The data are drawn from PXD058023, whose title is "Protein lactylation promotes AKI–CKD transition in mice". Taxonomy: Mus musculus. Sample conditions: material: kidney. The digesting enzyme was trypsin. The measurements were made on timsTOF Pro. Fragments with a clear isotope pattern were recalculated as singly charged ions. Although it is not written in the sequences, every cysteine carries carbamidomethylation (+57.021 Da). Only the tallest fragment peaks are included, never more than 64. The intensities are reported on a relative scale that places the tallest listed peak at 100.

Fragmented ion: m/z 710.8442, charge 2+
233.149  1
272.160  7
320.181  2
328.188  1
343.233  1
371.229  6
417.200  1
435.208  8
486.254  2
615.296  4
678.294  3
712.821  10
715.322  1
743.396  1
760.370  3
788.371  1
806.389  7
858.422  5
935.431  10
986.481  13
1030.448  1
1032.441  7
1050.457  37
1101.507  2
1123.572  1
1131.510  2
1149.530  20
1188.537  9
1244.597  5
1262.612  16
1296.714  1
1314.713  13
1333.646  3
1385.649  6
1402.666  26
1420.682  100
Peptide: unknown
Neutral mass: 1419.674 Da